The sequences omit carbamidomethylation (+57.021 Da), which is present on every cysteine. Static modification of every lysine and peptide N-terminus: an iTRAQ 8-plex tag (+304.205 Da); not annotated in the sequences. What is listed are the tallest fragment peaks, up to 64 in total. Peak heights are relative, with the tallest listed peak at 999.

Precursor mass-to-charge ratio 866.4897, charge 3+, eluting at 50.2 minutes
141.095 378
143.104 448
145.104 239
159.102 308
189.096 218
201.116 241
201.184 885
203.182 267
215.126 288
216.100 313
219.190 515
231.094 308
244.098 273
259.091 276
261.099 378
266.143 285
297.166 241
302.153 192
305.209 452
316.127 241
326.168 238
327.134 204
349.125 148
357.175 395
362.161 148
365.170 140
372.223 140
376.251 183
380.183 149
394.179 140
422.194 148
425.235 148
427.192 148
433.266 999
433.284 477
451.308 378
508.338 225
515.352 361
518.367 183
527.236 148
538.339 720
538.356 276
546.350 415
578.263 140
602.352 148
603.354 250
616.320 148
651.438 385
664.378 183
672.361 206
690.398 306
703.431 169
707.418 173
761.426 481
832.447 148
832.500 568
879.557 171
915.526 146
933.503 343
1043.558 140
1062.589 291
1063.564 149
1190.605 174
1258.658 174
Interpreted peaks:
538.36: y2 +SK
651.44: y3 +L
879.56: y5 +DL
433.27: b1 +Q
546.35: b2 +L
690.40: b4 +GS
832.50: b6 +AA
1062.59: b8 +TE
915.53: b7-18
518.37: a2
Possible sequences: {"QLGSAATEQSLSLQDLLSK": "90%"}
Mass error: -2.3 ppm; Matched intensity: 21%; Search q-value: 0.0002; Observed mass: 2596.447 Da; Residues the ladder does not order: G3-S4, T7-E8, Q9-Q14, D15-L16, S18-K19

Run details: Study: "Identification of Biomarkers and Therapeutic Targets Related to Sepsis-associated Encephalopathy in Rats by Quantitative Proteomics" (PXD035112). Source organism: Rattus norvegicus. Experimental condition: strain: Sprague-Dawley; material: whole brain tissue; time: 24 h after surgery; mixed groups: cecal ligation and puncture sepsis and sham surgery. Protease for the digest: trypsin. The instrument used was TripleTOF 5600.